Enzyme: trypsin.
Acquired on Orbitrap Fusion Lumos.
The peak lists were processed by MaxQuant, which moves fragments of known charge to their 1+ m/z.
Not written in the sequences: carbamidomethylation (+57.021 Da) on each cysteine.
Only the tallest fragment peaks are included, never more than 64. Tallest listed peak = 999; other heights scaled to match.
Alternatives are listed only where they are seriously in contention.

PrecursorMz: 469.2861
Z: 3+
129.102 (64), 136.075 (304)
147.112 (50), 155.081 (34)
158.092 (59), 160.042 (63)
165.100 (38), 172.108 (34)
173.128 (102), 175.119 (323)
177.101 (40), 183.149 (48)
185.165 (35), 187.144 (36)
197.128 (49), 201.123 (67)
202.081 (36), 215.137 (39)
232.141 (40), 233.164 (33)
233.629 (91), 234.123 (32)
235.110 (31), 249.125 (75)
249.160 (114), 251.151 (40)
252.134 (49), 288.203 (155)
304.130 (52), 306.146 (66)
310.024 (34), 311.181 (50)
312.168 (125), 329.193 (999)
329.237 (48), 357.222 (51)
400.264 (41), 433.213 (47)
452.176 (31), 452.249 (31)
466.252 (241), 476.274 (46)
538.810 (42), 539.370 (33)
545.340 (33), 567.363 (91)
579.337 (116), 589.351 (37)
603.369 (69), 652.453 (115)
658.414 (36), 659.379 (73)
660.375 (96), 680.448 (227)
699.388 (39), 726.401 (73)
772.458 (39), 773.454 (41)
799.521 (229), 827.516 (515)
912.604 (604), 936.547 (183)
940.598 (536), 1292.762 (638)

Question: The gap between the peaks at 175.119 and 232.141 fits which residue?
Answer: A gap of 57.022 fits glycine (G), residue mass 57.021.

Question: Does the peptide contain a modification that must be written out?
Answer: No modifications to list.

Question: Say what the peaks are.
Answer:
  175.119 y1 +R
  232.141 y2 +G
  329.193 y3 +P
  165.100 y3²⁺
  466.252 y4 +H
  233.629 y4²⁺
  579.337 y5 +L
  726.401 y6 +F
  936.547 y8 +PI
  603.369 y10²⁺ +LR
  1292.762 y11 +S
  201.123 b2 +LS
  567.363 b5 +LRP
  680.448 b6 +I
  827.516 b7 +F
  940.598 b8 +L
  158.092 y1-NH3
  311.181 y3-H2O
  312.168 y3-NH3
  173.128 a2
  539.370 a5
  652.453 a6
  799.521 a7
  912.604 a8
  155.081 int(PG)
  251.151 int(LH)
  357.222 int(SLR)

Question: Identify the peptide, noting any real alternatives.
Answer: LSLRPIFLHPGR
Match probability: 99%
Could also be: none in contention

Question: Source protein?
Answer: Protein RRP5 homolog (Pdcd11, Q6NS46), residues 343 to 354.

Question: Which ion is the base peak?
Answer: The peak at m/z 329.193 is y3: the last 3 residues (PGR), charge 1+.

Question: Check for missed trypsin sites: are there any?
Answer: Zero.